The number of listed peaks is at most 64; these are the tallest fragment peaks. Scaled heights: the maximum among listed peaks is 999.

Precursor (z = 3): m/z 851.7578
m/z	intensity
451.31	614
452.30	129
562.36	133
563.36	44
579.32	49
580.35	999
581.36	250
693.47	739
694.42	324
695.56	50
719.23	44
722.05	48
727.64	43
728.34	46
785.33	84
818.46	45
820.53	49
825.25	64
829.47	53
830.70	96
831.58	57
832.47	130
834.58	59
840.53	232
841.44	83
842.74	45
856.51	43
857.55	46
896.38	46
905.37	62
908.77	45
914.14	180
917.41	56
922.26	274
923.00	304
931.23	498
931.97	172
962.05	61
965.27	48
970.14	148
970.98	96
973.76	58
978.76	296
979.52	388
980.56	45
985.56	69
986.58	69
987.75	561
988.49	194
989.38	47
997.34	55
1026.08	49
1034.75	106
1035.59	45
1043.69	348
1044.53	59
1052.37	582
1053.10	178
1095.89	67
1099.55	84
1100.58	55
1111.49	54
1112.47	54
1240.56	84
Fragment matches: 580.35: y2 +EK[+304.2071]; 693.47: y3 +L; 856.51: y4 +Y; 985.56: y5 +E; 1099.55: y6 +N; 722.05: y9++ +QNT; 829.47: y11++ +TN; 896.38: b8; 997.34: b9 +T; 1111.49: b10 +N; 785.33: b14++; 931.23: b16++ +EY; 987.75: b17++ +L; 562.36: y2-H2O; 840.53: b15-H2O++; 451.31: y1 or b4; 922.26: b16-H2O++ or b16-NH3++; 1052.37: y15++ or b18++; 581.36: y2 M+1; 694.42: y3 M+1; 1100.58: y6 M+1
Proposed sequence: LHISPSNM[+15.9949]TNQNTNEYLEK[+304.2071]
Conf.: moderate
Alternatives: LHISP[+15.9949]SNMTNQNTNEYLEK[+304.2071] (very weak); LH[+15.9949]ISPSNMTNQNTNEYLEK[+304.2071] (very weak)
Positional isomers that this scan does not fully resolve.
Source protein: Histone deacetylase 1 (HDAC1, Q13547)
Organism: Homo sapiens
Neutral mass: 2552.252 Da

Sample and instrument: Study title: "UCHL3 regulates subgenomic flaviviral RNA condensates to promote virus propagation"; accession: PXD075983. Organism(s): Homo sapiens. Biotin-labelled proteins captured on streptavidin magnetic beads, eluted by boiling, digested, TMT labelled, peptides fractionated; LC-MS/MS on Q Exactive Orbitrap. Recorded for this sample: strain: HEK293; material: streptavidin pulldown of cell lysate; extract: biotinylated proteins (BASU proximity labelling, streptavidin enrichment); mixed conditions: ZIKV sfRNA-BoxB or control RNA motif, Zika virus or mock infection. Peptides were generated by digestion with trypsin. Which instrument and fragmentation? Q Exactive HF and CID. Expect fragment mass errors of up to 0.5 m/z.